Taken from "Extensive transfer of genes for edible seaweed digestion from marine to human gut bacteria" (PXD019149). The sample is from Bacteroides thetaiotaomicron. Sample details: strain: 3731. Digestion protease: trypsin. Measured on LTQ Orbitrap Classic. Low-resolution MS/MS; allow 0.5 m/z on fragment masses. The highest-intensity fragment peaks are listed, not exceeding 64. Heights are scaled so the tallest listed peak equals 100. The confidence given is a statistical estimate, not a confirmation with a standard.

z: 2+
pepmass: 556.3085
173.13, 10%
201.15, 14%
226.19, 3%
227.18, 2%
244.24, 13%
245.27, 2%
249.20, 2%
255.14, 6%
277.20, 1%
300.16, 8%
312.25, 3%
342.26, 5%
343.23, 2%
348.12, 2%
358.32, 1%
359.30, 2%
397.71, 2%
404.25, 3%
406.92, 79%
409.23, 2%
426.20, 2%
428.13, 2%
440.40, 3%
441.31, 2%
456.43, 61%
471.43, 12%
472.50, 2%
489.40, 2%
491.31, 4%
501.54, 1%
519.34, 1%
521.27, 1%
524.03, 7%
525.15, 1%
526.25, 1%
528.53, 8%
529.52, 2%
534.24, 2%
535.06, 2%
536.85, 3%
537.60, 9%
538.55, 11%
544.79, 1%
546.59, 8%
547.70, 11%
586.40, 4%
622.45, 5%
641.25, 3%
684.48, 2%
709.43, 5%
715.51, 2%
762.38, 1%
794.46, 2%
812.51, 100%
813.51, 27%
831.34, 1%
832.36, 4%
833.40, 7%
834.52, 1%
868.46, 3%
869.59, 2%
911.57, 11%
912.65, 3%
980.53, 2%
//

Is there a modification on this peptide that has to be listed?
No reportable modification.

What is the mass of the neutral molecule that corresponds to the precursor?
1110.602 Da, calculated as (m/z − 1.00728) × 2.

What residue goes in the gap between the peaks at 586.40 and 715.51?
Observed 129.11, residue mass 129.04, matched to glutamate (E).

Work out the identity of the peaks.
* 244.24 = y2 +PK
* 471.43 = y4 +AR
* 586.40 = y5 +D
* 715.51 = y6 +E
* 812.51 = y7 +P
* 406.92 = y7²⁺
* 911.57 = y8 +V
* 456.43 = y8²⁺
* 201.15 = b2 +TV
* 300.16 = b3 +V
* 641.25 = b6 +PED
* 868.46 = b8 +AR
* 226.19 = y2-H2O
* 794.46 = y7-H2O
* 173.13 = a2
* 684.48 = a7
* 547.70 = parent-H2O²⁺
* 472.50 = y4 isotope
* 813.51 = y7 isotope
* 869.59 = b8 isotope
* 912.65 = y8 isotope

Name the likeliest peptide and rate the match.
TVVPEDARPK
Certainty: 0.99

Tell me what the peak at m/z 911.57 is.
That's y8 at m/z 911.57, in other words the last 8 residues (VPEDARPK), charge 1+.